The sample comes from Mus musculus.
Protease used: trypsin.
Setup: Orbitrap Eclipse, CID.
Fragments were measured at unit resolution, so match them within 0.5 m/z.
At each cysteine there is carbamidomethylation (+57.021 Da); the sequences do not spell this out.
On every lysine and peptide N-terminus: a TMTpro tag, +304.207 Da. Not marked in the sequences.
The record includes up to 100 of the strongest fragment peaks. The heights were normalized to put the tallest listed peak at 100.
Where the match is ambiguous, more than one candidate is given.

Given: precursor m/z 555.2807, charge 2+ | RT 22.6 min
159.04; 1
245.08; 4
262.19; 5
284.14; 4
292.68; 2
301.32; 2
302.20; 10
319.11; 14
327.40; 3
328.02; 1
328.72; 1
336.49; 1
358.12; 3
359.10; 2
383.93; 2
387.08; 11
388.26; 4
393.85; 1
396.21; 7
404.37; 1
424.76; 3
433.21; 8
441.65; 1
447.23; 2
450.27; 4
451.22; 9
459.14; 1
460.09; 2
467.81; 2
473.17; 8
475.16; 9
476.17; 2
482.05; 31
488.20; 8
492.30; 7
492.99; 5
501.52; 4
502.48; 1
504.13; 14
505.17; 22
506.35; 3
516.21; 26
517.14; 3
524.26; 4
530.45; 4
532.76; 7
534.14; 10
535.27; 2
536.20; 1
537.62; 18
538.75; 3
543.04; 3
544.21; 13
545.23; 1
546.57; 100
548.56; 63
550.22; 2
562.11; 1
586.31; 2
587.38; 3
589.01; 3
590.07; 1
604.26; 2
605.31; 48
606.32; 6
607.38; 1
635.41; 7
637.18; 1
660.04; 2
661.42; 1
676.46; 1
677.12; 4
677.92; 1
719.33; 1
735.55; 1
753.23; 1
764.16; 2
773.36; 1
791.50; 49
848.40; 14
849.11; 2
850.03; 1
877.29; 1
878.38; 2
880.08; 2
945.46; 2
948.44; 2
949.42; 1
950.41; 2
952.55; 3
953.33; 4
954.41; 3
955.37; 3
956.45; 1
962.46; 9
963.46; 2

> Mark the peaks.
- 245.08: y2-NH3
- 262.19: y2
- 319.11: y3
- 433.21: b1
- 488.20: y4-NH3
- 504.13: b2
- 505.17: y4
- 506.35: y4 M+1
- 546.57: precursor-H2O^2
- 587.38: b3-H2O
- 605.31: b3
- 791.50: b4
- 848.40: b5
- 962.46: b6
- 963.46: b6 M+1

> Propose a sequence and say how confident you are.
#1 QATWGNE (secure)